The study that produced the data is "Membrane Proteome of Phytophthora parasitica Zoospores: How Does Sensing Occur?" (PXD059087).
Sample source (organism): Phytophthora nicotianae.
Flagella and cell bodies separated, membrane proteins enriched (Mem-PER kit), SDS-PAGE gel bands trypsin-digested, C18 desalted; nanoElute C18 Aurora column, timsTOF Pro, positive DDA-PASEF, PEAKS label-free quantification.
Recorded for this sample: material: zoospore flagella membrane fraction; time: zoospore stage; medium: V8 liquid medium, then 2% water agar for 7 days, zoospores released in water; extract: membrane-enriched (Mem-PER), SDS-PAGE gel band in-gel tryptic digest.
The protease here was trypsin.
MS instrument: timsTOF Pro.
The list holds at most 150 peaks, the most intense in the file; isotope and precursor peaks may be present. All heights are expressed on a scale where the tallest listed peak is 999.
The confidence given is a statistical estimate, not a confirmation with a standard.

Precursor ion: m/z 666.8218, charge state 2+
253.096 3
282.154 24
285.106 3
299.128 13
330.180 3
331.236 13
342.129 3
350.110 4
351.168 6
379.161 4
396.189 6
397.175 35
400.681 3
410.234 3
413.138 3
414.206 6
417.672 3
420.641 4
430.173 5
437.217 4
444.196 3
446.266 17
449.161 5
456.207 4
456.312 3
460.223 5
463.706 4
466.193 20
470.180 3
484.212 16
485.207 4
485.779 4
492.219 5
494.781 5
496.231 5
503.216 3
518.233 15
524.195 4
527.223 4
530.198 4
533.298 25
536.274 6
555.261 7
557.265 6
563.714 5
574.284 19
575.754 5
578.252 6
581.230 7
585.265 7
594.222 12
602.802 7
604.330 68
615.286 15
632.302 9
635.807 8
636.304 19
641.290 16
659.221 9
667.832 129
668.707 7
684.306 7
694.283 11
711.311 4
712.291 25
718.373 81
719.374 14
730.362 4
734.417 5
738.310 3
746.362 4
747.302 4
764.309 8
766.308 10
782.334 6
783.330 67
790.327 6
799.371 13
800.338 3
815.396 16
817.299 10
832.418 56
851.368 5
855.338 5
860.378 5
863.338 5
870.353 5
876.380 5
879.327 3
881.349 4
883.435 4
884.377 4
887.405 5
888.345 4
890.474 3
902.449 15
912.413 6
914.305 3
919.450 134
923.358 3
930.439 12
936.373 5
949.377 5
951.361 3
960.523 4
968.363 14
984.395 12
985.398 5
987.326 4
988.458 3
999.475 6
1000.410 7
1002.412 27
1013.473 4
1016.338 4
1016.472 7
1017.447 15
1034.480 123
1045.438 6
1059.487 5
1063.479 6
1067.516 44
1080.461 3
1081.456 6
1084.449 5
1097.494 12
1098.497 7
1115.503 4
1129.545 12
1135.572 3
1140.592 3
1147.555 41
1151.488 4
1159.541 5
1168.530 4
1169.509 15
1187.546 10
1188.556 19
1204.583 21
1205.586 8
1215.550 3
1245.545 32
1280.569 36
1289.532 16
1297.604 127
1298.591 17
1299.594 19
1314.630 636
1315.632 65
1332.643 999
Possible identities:
#1 QGLDSNNASDLAK (confidence 99%)
PTMs: none
Calculated mass: 1331.6317 Da
Share of listed intensity explained: 53%
Residues the ladder does not order: A12-K13
Fragment assignments:
| m/z | ion |
|---|---|
| 331.236 | y3 |
| 396.189 | b4-H2O |
| 397.175 | b4-NH3 |
| 414.206 | b4 |
| 446.266 | y4 |
| 460.223 | y9²⁺ |
| 484.212 | b5-NH3 |
| 533.298 | y5 |
| 574.284 | y11²⁺ |
| 602.802 | y12²⁺ |
| 604.330 | y6 |
| 711.311 | b7-H2O |
| 712.291 | b7-NH3 |
| 718.373 | y7 |
| 719.374 | y7 iso1 |
| 782.334 | b8-H2O |
| 783.330 | b8-NH3 |
| 815.396 | y8-NH3 |
| 832.418 | y8 |
| 870.353 | b9-NH3 |
| 919.450 | y9 |
| 984.395 | b10-H2O |
| 985.398 | b10-H2O iso1 |
| 1002.412 | b10 |
| 1016.472 | y10-H2O |
| 1017.447 | y10-NH3 |
| 1034.480 | y10 |
| 1097.494 | b11-H2O |
| 1098.497 | b11-H2O iso1 |
| 1115.503 | b11 |
| 1129.545 | y11-H2O |
| 1147.555 | y11 |
| 1168.530 | b12-H2O |
| 1169.509 | b12-NH3 |
| 1187.546 | y12-NH3 |
| 1204.583 | y12 |
| 1205.586 | y12 iso1 |
| 1332.643 | p |